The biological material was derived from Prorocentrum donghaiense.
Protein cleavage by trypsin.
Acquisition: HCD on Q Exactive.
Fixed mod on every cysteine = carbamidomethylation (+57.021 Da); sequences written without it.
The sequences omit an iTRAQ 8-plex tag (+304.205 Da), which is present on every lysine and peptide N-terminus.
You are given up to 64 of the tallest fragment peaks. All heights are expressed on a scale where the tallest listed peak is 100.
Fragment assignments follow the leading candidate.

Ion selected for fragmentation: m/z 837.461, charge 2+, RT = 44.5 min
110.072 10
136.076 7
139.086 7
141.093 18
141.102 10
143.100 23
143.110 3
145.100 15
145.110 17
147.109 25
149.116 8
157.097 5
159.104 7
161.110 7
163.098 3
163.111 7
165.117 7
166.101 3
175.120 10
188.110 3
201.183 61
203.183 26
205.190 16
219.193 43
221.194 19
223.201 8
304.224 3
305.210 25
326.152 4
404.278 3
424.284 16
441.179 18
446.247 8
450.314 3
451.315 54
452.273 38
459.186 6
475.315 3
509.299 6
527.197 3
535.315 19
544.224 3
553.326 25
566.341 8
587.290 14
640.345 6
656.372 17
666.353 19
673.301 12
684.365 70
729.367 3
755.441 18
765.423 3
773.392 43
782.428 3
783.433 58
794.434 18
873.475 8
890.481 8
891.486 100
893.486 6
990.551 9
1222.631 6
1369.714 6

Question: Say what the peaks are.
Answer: y1 at 451.32 | y2 at 566.34 | y4 at 794.43 | y5 at 891.49 | y5++ at 446.25 | y6 at 990.55 | y8 at 1222.63 | b1 at 452.27 | b2 at 553.33 | b3 at 684.37 | b4 at 783.43 | y5-H2O at 873.48 | b2-H2O at 535.32 | b3-H2O at 666.35 | b4-H2O at 765.42 | a1 at 424.28 | a3 at 656.37 | a4 at 755.44 | int PPM at 326.15 | int PPMD at 441.18 | tag ion at 305.21

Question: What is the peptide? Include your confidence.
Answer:
* FTMVPPMDK: 99%

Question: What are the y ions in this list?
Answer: y1, y2, y4, y5, y6 and y8.

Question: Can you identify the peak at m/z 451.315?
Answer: m/z 451.315 is assigned as y1, that is, the last residue (K), charge 1+.